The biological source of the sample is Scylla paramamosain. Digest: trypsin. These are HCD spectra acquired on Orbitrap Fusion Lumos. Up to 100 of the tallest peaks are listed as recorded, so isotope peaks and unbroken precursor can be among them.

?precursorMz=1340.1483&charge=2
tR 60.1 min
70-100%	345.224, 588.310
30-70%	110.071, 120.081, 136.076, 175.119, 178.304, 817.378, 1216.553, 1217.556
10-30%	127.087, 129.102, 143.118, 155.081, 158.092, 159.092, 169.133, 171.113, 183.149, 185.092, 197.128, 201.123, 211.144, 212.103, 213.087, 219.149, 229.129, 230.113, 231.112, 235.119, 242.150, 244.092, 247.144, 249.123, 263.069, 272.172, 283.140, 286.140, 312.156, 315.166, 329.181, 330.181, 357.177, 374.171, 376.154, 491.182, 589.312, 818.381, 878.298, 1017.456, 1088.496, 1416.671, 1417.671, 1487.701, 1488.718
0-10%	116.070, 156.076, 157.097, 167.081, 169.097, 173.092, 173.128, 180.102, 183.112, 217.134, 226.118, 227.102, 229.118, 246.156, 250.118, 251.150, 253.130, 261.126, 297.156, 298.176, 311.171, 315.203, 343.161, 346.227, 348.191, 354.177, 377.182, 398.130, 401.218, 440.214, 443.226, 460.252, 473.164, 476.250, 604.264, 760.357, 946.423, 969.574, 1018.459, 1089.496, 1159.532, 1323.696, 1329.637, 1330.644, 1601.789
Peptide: VFTAGIDLM(ox)DLASIGAAAEGGDGADVAR
Confidence: 0.99
PTMs: oxidation on M9 | Error: -1.4 ppm | Matched intensity: 64% | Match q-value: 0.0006 | Measured neutral mass: 2678.282 Da | Order not fixed by the main ion series: V1-F2, A4-G5, I6-L11, G21-D22, G23-A24
Peak labels: 120.081 [Imm-F], 143.118 [int. GI-CO], 155.081 [int. TA-H2O], 158.092 [y1-NH3], 171.113 [int. GI], 173.092 [int. TA], 173.128 [int. SI-CO], 175.119 [y1], 183.112 [int. SI-H2O], 201.123 [int. SI], 212.103 [int. TAG-H2O], 219.149 [a2], 229.118 [int. ID], 230.113 [int. TAG], 231.112 [int. FT-H2O], 242.150 [int. AGI], 244.092 [int. EGG], 246.156 [y2], 247.144 [b2], 249.123 [int. FT], 261.126 [int. LM(ox)], 263.069 [int. M(ox)D], 286.140 [int. GID], 329.181 [int. ASIG], 330.181 [b3-H2O], 343.161 [int. AAAE], 345.224 [y3], 346.227 [y3 isotope], 348.191 [b3], 357.177 [int. AGID], 376.154 [int. DLM(ox)], 377.182 [int. FTAG], 401.218 [b4-H2O], 443.226 [y4-NH3], 460.252 [y4], 476.250 [b5], 491.182 [int. DLM(ox)D], 588.310 [y6], 589.312 [y6 isotope], 760.357 [y8], 817.378 [y9], 818.381 [y9 isotope], 946.423 [y10], 1017.456 [y11], 1018.459 [y11 isotope], 1088.496 [y12], 1089.496 [y12 isotope], 1159.532 [y13], 1216.553 [y14], 1217.556 [y14 isotope], 1329.637 [y15], 1330.644 [y15 isotope], 1416.671 [y16], 1417.671 [y16 isotope], 1487.701 [y17]